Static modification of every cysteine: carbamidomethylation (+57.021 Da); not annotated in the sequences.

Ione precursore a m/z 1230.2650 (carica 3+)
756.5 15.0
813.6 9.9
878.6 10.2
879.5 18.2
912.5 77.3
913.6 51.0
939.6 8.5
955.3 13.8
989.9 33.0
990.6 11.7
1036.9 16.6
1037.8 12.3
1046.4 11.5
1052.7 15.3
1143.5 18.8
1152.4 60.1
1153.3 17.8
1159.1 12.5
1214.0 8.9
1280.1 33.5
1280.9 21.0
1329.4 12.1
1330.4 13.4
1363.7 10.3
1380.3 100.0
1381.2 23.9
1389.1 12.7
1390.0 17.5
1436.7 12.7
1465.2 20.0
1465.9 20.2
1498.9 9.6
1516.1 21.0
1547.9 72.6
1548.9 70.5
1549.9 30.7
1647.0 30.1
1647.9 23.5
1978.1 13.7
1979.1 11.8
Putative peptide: TLWEETGITVDASNVYPTGHLYQ[+0.9840]TVPQYYWR (35%); or TLWEETGITVDASN[+0.9840]VYPTGHLYQTVPQYYWR (30%); or TLWEETGITVDASNVYPTGHLYQTVPQ[+0.9840]YYWR (5%); or something else (30%)
Localization is not certain.
Observed mass: 3687.773 Da
Matched peaks for the first candidate:
756.5 15.0 [?]
813.6 9.9 [?]
878.6 10.2 [?]
879.5 18.2 [?]
912.5 77.3 [y6]
913.6 51.0 [y6 M+1]
939.6 8.5 [?]
955.3 13.8 [y15++]
989.9 33.0 [b18++]
990.6 11.7 [?]
1036.9 16.6 [y16++]
1037.8 12.3 [?]
1046.4 11.5 [?]
1052.7 15.3 [?]
1143.5 18.8 [y18++ or b21++]
1152.4 60.1 [?]
1153.3 17.8 [?]
1159.1 12.5 [y29+++]
1214.0 8.9 [y20-NH3++ or y20-H2O++]
1280.1 33.5 [y21++]
1280.9 21.0 [?]
1329.4 12.1 [y22++]
1330.4 13.4 [?]
1363.7 10.3 [?]
1380.3 100.0 [y23++]
1381.2 23.9 [?]
1389.1 12.7 [b25++]
1390.0 17.5 [?]
1436.7 12.7 [y24++]
1465.2 20.0 [y25++]
1465.9 20.2 [?]
1498.9 9.6 [?]
1516.1 21.0 [y26++]
1547.9 72.6 [?]
1548.9 70.5 [?]
1549.9 30.7 [?]
1647.0 30.1 [?]
1647.9 23.5 [?]
1978.1 13.7 [b18]
1979.1 11.8 [b18 M+1]

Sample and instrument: Sampled organism(s): Trypanosoma brucei brucei TREU927. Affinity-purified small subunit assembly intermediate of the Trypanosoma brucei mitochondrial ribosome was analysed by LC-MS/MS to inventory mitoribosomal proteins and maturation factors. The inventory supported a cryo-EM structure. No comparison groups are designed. Sample conditions: strain: TREU927; material: affinity-purified mitoribosomal small subunit assembly intermediate. The peptides result from digestion with trypsin. The mass spectrometer was LTQ Orbitrap Elite. The fragment scans are low resolution (about ±0.5 m/z).